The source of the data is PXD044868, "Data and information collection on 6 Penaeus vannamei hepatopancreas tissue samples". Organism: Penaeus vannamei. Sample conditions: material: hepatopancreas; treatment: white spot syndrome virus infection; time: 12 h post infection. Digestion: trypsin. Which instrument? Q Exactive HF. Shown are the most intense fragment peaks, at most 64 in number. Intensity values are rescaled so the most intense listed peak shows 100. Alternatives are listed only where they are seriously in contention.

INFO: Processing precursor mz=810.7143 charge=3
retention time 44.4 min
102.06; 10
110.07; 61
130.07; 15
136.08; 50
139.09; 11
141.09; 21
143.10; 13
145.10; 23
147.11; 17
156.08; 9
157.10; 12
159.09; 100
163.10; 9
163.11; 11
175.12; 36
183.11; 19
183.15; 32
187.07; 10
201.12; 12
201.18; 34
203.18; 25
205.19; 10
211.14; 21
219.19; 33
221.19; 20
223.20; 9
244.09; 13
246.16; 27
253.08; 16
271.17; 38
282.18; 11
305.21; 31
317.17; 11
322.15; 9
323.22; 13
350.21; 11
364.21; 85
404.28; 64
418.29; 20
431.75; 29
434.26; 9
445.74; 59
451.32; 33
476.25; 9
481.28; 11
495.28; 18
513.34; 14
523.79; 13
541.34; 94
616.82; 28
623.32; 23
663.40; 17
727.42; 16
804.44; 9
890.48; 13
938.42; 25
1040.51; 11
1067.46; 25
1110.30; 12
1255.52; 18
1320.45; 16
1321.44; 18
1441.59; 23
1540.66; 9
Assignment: [+304.2054]-VHWYVGEGMEEGEFTEAR
Est. probability: 99%
Other contenders: none
Formula: C101[13C]7H156N27[15N]O34S; Theoretical neutral mass: 2429.1265 Da; Share of listed intensity explained: 59%; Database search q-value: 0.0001; Peptide ends: one end was not made by the enzyme; Residues whose order the peaks leave open: E11-E13, T15-E16
Fragment annotation: 102.06: immonium E; 110.07: immonium H; 136.08: immonium Y; 157.10: int VG; 159.09: immonium W; 175.12: y1; 187.07: int GE; 244.09: int GEG; 246.16: y2; 271.17: b2++; 364.21: b3++; 404.28: b1; 445.74: b4++; 476.25: y4; 495.28: b5++; 513.34: a2; 523.79: b6++; 541.34: b2; 616.82: b8++; 623.32: y5; 727.42: b3; 890.48: b4; 938.42: y8; 1067.46: y9; 1255.52: y11; 1441.59: y13; 1540.66: y14